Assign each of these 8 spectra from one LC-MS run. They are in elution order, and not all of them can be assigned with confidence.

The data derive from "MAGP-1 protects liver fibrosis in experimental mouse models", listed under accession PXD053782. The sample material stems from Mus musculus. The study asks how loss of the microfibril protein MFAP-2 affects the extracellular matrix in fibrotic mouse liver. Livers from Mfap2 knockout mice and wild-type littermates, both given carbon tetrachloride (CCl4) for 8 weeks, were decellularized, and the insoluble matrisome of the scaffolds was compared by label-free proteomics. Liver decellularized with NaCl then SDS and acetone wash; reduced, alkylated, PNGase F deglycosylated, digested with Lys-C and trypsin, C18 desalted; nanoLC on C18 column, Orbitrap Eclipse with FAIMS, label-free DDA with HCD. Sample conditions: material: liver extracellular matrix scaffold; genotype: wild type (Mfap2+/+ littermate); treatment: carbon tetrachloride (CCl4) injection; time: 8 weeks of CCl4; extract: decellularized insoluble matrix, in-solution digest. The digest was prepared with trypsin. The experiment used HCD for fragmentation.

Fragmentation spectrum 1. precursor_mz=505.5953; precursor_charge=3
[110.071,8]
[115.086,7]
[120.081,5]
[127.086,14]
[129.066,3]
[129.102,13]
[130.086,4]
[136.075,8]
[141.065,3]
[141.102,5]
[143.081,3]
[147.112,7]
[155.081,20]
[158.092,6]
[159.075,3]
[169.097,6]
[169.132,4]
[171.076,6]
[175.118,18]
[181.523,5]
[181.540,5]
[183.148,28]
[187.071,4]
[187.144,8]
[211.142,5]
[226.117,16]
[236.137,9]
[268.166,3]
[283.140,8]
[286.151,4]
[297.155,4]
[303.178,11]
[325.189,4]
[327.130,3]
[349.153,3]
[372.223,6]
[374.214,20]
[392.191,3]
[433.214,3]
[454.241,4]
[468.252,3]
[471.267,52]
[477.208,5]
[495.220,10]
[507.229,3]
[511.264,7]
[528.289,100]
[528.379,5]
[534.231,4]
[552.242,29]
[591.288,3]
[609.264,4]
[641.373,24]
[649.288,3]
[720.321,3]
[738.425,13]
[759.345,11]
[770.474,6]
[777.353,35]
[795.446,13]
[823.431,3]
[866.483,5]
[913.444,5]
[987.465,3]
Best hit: GET(-18.01)GPAGPAGPIGPAGAR
Match confidence: likely, 80%
Lower-ranked matches: none of these [long shot, 20%]
Fragment annotation:
528.29,y6
471.27,y5
777.35,b10
552.24,b7
183.15,internal PI-CO
641.37,y7
374.21,y4
155.08,internal GP
175.12,y1
226.12,internal GPA
127.09,internal GP-CO
795.45,y9
738.43,y8
303.18,y3
759.35,b10-H2O
495.22,b6
236.14,y5 2+
283.14,internal GPAG
511.26,y6-NH3
158.09,y1-NH3
169.10,internal PA
211.14,internal PI
477.21,b6-H2O
866.48,y10
141.10,internal PA-CO
297.16,internal AGPA
286.15,y3-NH3
534.23,b7-H2O
187.07,b2
454.24,y5-NH3
325.19,internal GPIG
649.29,b8
129.07,internal AG
327.13,b4
141.07,internal T(-18.01)G
268.17,internal GPI
159.08,a2

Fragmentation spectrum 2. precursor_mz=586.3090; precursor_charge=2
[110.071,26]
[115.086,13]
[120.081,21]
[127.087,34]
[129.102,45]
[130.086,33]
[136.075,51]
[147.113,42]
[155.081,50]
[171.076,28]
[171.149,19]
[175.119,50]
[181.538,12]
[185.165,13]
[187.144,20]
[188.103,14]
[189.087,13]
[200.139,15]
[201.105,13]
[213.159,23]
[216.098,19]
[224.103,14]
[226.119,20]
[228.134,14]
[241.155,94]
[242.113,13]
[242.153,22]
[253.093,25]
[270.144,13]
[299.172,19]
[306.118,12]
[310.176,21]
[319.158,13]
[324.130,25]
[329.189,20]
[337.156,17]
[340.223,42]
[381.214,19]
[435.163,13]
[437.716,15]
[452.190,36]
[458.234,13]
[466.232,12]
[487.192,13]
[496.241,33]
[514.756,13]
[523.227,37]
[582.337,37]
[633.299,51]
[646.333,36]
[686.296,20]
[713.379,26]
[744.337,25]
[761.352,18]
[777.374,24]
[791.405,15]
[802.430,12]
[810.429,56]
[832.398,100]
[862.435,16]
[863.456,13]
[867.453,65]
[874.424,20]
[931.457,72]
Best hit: (+27.99)-VLVAQHDAYK
Match confidence: likely, 80%
Lower-ranked matches: none of these [long shot, 20%]
Fragment annotation:
832.40,y7
241.16,b2
931.46,y8
136.08,imm(Y)
633.30,y5
129.10,y1-H2O
147.11,y1
340.22,b3
452.19,internal AQHD
496.24,y4
130.09,y1-NH3
110.07,imm(H)
744.34,y6-NH3
324.13,internal HDA
213.16,a2
310.18,y2
299.17,internal VAQ
381.21,y3
761.35,y6
862.44,b8
791.41,b7
487.19,internal HDAY
466.23,y8 2+

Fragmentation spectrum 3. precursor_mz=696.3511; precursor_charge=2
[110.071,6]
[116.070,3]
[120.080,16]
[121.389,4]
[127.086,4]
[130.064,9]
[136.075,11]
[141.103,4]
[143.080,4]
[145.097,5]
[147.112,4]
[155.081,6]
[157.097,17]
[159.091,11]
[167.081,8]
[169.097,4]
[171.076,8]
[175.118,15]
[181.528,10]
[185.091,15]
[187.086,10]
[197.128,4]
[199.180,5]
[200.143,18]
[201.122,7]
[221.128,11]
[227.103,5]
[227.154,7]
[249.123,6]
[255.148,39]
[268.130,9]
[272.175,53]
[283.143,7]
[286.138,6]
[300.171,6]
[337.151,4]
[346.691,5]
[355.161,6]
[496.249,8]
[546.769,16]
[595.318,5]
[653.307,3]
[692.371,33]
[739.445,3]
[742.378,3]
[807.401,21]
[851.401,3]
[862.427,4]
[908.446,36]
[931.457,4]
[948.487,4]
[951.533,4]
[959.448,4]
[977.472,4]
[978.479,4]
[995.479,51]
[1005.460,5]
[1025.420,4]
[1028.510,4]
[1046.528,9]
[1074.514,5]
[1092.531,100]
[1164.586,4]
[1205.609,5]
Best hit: WLPSTS(+27.99)PVTGYR
Match confidence: very likely, 90%
Mods: formylation on S6
Molecular formula: C64H94N16O19
Calculated monoisotopic mass: 1390.6881 Da
Intensity explained: 63%
Backbone bonds with an ion: 9 of 11
Fragment annotation:
1092.53,y10
272.18,a2
995.48,y9
908.45,y8
692.37,y6
807.40,y7
157.10,internal PS-CO
546.77,y10 2+
175.12,y1
185.09,internal PS
159.09,imm(W)
136.08,imm(Y)
268.13,internal PST-H2O
496.25,y4
167.08,internal PS-H2O
201.12,internal VT
300.17,b2
286.14,internal PST
1074.51,y10-H2O
346.69,y6 2+
1205.61,y11
595.32,y5
197.13,internal PV
978.48,y9-H2O iso1
977.47,y9-H2O

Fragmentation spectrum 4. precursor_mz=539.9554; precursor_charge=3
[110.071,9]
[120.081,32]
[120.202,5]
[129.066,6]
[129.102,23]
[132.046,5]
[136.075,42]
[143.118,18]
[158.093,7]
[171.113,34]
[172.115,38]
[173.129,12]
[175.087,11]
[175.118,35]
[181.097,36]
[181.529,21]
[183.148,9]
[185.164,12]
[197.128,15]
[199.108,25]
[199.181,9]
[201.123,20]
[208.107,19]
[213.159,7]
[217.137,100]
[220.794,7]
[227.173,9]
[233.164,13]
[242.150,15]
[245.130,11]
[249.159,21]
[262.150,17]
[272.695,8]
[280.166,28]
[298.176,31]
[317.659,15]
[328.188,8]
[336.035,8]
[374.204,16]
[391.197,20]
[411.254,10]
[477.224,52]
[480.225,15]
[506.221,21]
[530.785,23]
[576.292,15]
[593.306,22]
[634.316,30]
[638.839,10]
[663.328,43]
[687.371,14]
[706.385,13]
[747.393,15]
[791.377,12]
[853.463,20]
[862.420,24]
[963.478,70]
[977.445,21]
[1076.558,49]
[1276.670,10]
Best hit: MLPTVITDIKDESR
Match confidence: near certain, 99%
Mods: none
Molecular formula: C69H120N18O24S
Calculated monoisotopic mass: 1616.8444 Da
Intensity explained: 43%
Backbone bonds with an ion: 11 of 13
Fragment annotation:
217.14,a2
963.48,y8
1076.56,y9
175.12,y1
298.18,internal PTV
634.32,y5
280.17,internal PTV-H2O
862.42,y7
506.22,y4
391.20,y3
853.46,b8-H2O
262.15,y2
374.20,y6 2+
747.39,y6
317.66,y5 2+
687.37,y12 2+
245.13,b2
1276.67,y11
638.84,y11 2+
158.09,y1-NH3

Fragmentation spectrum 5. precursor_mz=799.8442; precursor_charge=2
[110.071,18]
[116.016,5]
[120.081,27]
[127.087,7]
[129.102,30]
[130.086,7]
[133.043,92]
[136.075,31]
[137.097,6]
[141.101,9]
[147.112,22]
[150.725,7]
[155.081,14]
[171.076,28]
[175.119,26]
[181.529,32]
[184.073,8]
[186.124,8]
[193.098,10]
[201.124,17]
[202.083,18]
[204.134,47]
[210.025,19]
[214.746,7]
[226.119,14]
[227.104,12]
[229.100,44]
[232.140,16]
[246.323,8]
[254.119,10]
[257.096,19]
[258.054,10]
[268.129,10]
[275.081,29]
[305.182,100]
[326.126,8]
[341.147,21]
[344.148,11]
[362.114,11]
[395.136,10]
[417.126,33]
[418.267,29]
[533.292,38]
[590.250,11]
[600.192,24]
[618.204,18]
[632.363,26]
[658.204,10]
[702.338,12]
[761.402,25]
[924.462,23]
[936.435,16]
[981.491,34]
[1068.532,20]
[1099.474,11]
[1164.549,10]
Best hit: C(+39.99)IC(+57.02)NSGYEVDITGK
Match confidence: likely, 75%
Lower-ranked matches: none of these [long shot, 25%]
Fragment annotation:
305.18,y3
133.04,imm(C(cam))
204.13,y2
229.10,a2
533.29,y5
981.49,y9
417.13,b3
136.08,imm(Y)
129.10,y1-H2O
275.08,internal C(+57.02)N
418.27,y4
632.36,y6
761.40,y7
600.19,b5-H2O
924.46,y8
147.11,y1
1068.53,y10
257.10,b2
618.20,b5
202.08,internal NS
362.11,internal C(+57.02)NS
344.15,internal EVD
658.20,b6-NH3
1164.55,y11-H2O
186.12,y2-H2O
184.07,internal NS-H2O
130.09,y1-NH3
116.02,a1

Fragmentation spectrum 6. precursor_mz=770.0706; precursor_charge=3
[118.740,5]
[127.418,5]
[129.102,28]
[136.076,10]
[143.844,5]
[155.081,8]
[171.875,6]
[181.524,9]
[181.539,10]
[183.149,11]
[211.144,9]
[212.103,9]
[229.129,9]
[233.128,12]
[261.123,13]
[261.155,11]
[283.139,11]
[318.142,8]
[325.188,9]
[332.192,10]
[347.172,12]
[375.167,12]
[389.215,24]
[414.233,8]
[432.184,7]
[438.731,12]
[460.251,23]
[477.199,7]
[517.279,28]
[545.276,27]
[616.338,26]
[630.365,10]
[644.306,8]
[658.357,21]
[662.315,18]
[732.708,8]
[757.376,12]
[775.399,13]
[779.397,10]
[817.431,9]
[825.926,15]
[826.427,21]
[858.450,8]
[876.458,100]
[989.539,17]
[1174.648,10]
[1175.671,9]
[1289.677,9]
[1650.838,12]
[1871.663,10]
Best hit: LPGGYGLPYTN(+0.98)GKLPYGVAGAGGK
Match confidence: very likely, 90%
Mods: deamidation on N11
Molecular formula: C107H162N26O31
Calculated monoisotopic mass: 2307.1899 Da
Intensity explained: 77%
Backbone bonds with an ion: 14 of 23
Fragment annotation:
876.46,y10
517.28,a6
129.10,y1-H2O
545.28,b6
616.34,y8
389.22,y5
460.25,y6
658.36,b7
826.43,y17 2+ iso1
662.32,internal PYTN(+0.98)GK
989.54,y11
825.93,y17 2+
261.12,internal PY
233.13,internal PY-CO
1650.84,y17
438.73,y10 2+
375.17,internal PGGY
261.16,y3
183.15,a2
779.40,y9
332.19,y4
1174.65,y13
136.08,imm(Y)
212.10,internal PGG
325.19,b4
211.14,b2
1289.68,y14
318.14,internal PYG
155.08,internal PG
414.23,internal N(+0.98)GKL
432.18,internal PGGYG
477.20,internal PYTN(+0.98)

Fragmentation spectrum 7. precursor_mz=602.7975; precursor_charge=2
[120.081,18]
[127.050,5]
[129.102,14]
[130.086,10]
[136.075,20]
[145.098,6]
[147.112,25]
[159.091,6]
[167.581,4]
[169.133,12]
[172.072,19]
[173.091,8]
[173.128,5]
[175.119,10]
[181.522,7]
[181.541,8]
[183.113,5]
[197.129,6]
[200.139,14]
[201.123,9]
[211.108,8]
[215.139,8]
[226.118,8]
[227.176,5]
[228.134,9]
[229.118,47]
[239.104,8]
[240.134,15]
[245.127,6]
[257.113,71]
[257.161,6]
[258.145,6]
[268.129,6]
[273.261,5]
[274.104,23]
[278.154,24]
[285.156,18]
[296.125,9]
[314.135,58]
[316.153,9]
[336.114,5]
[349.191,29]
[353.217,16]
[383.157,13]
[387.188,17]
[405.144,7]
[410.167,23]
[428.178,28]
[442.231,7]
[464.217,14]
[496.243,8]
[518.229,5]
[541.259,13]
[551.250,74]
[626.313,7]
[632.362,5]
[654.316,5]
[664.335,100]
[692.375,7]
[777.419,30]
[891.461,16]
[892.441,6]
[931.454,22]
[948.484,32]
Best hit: (+27.99)-DIGNIISDAMK
Match confidence: likely, 80%
Lower-ranked matches: none of these [long shot, 20%]
Fragment annotation:
664.34,y6
551.25,y5
257.11,b2
314.14,b3
229.12,a2
948.48,y9
777.42,y7
349.19,y3
428.18,b4
147.11,y1
278.15,y2
274.10,internal SDA
410.17,b4-H2O
931.45,y9-NH3
172.07,internal GN
285.16,internal IGN
387.19,internal ISDA
891.46,y8
129.10,y1-H2O
464.22,y4
200.14,internal NI-CO
541.26,b5
130.09,y1-NH3
201.12,internal IS
316.15,internal ISD
296.13,b3-H2O
228.13,internal NI
239.10,b2-H2O
405.14,internal SDAM
173.13,internal IS-CO
183.11,internal IS-H2O
227.18,internal II

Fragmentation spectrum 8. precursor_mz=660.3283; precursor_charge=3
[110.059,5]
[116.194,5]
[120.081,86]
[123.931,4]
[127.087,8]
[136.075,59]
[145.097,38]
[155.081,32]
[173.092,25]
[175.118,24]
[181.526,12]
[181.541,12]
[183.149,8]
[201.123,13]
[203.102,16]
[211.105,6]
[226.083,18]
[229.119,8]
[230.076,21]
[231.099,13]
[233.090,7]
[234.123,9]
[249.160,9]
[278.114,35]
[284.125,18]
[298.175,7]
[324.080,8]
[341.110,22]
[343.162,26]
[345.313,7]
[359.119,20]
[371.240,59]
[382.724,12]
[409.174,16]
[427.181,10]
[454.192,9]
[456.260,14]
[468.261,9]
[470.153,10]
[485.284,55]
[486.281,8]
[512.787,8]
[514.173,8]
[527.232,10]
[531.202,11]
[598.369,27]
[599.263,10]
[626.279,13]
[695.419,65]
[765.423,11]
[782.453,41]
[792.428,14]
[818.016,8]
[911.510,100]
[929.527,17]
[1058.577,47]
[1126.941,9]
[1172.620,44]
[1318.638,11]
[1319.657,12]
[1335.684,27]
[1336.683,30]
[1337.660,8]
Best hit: unassigned